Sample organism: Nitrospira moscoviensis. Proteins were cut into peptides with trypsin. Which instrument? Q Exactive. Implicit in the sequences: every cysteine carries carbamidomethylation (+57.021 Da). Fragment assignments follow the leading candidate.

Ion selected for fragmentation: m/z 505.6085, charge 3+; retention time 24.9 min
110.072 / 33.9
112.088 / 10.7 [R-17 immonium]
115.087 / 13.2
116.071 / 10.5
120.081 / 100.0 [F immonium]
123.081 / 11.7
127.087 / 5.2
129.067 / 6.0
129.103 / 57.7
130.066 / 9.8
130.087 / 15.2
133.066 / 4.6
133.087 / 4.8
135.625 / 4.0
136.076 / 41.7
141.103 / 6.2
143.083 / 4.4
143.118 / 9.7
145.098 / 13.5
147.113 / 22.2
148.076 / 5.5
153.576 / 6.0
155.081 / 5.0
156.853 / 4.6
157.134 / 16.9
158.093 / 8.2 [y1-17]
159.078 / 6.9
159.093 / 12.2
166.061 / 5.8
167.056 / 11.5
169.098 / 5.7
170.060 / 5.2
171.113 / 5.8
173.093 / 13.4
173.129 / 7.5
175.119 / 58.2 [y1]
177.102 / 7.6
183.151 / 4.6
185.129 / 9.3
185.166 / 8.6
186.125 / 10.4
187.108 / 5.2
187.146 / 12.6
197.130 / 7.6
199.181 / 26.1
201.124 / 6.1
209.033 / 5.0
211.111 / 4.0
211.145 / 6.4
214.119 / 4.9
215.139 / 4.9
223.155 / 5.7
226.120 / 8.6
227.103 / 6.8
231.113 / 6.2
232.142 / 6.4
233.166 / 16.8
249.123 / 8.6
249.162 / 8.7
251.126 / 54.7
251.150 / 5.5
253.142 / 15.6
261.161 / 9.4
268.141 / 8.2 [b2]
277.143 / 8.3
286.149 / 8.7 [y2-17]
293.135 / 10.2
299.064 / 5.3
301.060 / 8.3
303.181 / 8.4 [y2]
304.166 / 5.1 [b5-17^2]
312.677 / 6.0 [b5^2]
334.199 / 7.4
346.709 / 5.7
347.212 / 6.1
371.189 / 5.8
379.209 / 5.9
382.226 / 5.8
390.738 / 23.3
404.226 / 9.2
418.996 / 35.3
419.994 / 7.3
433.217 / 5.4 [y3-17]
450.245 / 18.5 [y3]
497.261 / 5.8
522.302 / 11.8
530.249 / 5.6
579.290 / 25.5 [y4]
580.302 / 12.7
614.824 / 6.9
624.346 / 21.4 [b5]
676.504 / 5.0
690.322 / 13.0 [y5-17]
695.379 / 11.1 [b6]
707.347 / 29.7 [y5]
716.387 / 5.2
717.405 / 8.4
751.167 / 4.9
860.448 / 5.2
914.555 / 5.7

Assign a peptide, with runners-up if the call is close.
(pyro)-QRLKDALQEFQR
Probability correct: 99%
Other contenders: none found

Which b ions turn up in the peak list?
b2, b5 and b6.